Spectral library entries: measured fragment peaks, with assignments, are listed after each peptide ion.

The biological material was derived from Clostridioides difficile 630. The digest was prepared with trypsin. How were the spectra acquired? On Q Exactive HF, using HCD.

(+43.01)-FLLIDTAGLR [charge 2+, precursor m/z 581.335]
118.151  95
120.081  392 (imm. F)
143.093  81
150.833  83
154.926  82
163.087  746 (a1)
191.082  908 (b1)
195.303  101
201.632  79
201.671  93
211.794  177
211.816  191
223.483  79
233.165  101
304.166  890 (b2)
315.878  105
319.599  104
417.245  105 (b3)
444.776  93
517.309  342 (y5)
632.342  659 (y6)
745.423  999 (y7)
858.507  628 (y8)
898.989  101
971.598  123 (y9)
Probability correct: 0.90

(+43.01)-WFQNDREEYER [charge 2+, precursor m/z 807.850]
112.087  17 (imm. R-NH3)
120.081  57 (imm. F)
129.102  15
130.065  17
136.076  56 (imm. Y)
147.112  20
158.093  42 (y1-NH3)
159.092  143 (imm. W)
175.119  265 (y1)
187.087  124
202.097  32 (a1)
209.935  68
230.093  80 (b1)
276.134  15 (internal-FQ)
279.080  40
289.133  24
305.995  13
306.160  39
332.140  46
334.152  15
377.158  21 (b2)
441.209  287 (y6²⁺)
454.202  15
467.225  120 (y3)
475.717  43
490.212  19 (y7-NH3²⁺)
498.723  64 (y7²⁺)
556.243  14
596.269  54 (y4)
619.774  18 (y9²⁺)
693.307  19 (y10²⁺)
707.299  16 (y5-H2O)
725.310  43 (y5)
769.322  21
777.336  20
777.832  88
786.179  17
786.348  999
790.333  14
790.820  19
798.846  21 (parent-H2O²⁺)
799.337  647 (parent-NH3²⁺)
799.462  16
864.378  46 (y6-NH3)
881.410  23 (y6)
978.430  16 (y7-H2O)
979.429  52
1093.462  102 (y8-NH3)
1105.477  20
1131.443  16 (b8-NH3)
1148.471  35 (b8)
1178.510  16
1187.436  13
1204.480  34
1221.509  58 (y9-NH3)
1222.530  14
1325.582  16
1368.585  67 (y10-NH3)
1395.594  15
1397.575  60
1398.604  17
1412.576  14
1423.560  22 (b10-NH3)
1440.582  56 (b10)
Probability correct: 0.90

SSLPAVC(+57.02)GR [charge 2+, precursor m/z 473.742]
102.056  14
103.055  13
115.087  13
120.081  250
129.066  12
129.092  12
129.103  201
130.087  75
136.076  135
141.102  118 (internal-PA-CO)
143.118  15
147.077  42 (a2)
147.113  108
157.061  43 (b2-H2O)
158.094  16 (y1-NH3)
169.098  133 (internal-PA)
175.072  52 (b2)
175.119  79 (y1)
185.165  33
191.082  38
203.118  67
210.354  61
216.135  12
226.119  13
232.142  11 (y2)
234.145  55
248.160  15
250.122  16
251.123  28
256.203  11
260.107  142 (internal-VC(+57.02))
260.198  14
268.166  15 (internal-PAV)
270.145  88 (b3-H2O)
277.134  16
288.102  35
330.169  379 (y6²⁺)
332.137  11
345.228  14
375.144  40 (y3-NH3)
392.171  107 (y3)
397.210  32
428.197  15 (internal-PAVC(+57.02))
451.756  35
464.747  101
465.758  18
491.240  225 (y4)
508.246  18
509.256  15
526.256  15
536.244  64
558.322  17
562.277  328 (y5)
568.327  12
597.287  33
635.299  36
636.314  33
641.278  83
642.294  62
659.330  999 (y6)
691.372  11
746.413  14
772.410  30 (y7)
783.373  14
Probability correct: 0.99